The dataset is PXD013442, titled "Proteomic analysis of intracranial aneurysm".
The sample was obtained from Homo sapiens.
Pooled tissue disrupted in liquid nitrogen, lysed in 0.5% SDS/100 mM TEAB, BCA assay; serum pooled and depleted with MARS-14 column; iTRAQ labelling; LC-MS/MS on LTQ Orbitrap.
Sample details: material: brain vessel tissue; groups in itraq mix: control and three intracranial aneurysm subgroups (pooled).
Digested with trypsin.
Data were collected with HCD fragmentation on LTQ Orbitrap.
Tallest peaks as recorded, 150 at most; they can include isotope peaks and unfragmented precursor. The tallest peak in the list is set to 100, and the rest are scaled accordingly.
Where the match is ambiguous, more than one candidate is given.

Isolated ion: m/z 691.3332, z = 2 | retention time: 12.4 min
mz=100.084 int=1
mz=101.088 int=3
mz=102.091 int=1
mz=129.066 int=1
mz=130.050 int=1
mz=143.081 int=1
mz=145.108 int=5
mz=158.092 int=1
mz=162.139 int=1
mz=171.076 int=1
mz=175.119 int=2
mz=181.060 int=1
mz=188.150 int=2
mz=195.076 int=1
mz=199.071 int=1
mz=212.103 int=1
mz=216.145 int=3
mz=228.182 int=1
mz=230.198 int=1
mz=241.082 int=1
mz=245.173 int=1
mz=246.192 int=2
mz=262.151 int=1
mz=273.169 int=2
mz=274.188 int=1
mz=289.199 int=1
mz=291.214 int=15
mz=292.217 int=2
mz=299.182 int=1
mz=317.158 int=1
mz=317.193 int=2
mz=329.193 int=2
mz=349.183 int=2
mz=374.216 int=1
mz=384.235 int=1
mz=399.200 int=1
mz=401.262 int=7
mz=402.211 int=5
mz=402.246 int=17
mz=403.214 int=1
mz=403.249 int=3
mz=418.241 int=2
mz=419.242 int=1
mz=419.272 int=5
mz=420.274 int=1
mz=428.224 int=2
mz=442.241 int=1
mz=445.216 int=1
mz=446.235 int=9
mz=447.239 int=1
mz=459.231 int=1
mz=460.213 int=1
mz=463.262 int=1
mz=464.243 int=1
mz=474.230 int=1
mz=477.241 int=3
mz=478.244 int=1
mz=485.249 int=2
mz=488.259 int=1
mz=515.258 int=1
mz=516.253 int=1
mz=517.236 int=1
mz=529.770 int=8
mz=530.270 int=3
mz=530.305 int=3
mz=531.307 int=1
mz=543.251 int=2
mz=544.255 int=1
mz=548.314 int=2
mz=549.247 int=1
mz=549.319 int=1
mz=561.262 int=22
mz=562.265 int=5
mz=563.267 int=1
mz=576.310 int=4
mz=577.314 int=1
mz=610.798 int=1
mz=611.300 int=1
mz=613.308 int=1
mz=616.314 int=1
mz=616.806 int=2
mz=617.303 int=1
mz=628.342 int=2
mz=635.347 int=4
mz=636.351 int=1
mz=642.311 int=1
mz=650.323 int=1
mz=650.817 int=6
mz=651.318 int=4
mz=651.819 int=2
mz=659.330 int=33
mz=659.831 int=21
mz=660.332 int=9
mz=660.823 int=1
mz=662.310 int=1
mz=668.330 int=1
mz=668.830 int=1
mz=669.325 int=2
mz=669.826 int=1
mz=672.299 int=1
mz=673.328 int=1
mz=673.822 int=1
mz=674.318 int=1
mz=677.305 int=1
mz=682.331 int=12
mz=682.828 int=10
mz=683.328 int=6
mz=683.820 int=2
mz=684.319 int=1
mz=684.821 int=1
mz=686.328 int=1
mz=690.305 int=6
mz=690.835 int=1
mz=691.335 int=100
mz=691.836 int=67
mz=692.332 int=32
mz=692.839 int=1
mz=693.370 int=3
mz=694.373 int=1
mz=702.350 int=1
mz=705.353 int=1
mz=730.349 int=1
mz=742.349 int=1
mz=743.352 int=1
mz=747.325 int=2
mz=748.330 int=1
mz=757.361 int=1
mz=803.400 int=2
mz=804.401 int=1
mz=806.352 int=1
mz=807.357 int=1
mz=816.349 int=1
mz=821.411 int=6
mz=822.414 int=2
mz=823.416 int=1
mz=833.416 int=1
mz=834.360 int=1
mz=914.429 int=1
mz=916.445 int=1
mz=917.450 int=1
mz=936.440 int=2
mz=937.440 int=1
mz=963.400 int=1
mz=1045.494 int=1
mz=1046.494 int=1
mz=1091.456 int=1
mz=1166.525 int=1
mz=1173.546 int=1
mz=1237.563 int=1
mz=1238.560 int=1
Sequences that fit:
- [iTRAQ4plex]-ATEDEGSEQK[iTRAQ4plex], 99%
Elemental formula: C50[13C]6H92N14[15N]2O24
Cleavages seen: 8 of 9
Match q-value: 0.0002
Source protein: Antithrombin-III (SERPINC1, P01008)
Residues: 62-71
Order not fixed by the main ion series: E5-G6
Ions assigned: 145.108 (whole tag) | 188.150 (a1) | 216.145 (b1) | 274.188 (y1-NH3) | 289.199 (a2) | 291.214 (y1) | 292.217 (y1 13C) | 299.182 (b2-H2O) | 317.193 (b2) | 401.262 (y2-H2O) | 402.246 (y2-NH3) | 403.249 (y2-NH3 13C) | 418.241 (a3) | 419.242 (a3 13C) | 419.272 (y2) | 420.274 (y2 13C) | 428.224 (b3-H2O) | 446.235 (b3) | 447.239 (b3 13C) | 460.213 (y7-NH3++) | 530.305 (y3-H2O) | 531.307 (y3-H2O 13C) | 543.251 (b4-H2O) | 544.255 (b4-H2O 13C) | 548.314 (y3) | 549.319 (y3 13C) | 561.262 (b4) | 562.265 (b4 13C) | 563.267 (b4 13C2) | 635.347 (y4) | 636.351 (y4 13C) | 672.299 (b5-H2O) | 682.331 (p-H2O++) | 682.828 (p-H2O++ 13C) | 683.328 (p-H2O++ 13C2) | 691.335 (p++) | 691.836 (p++ 13C) | 692.332 (p++ 13C2) | 692.839 (p++ 13C3) | 747.325 (b6) | 748.330 (b6 13C) | 803.400 (y6-H2O) | 804.401 (y6-H2O 13C) | 816.349 (b7-H2O) | 821.411 (y6) | 822.414 (y6 13C) | 823.416 (y6 13C2) | 834.360 (b7) | 936.440 (y7) | 937.440 (y7 13C) | 963.400 (b8) | 1091.456 (b9) | 1166.525 (y9)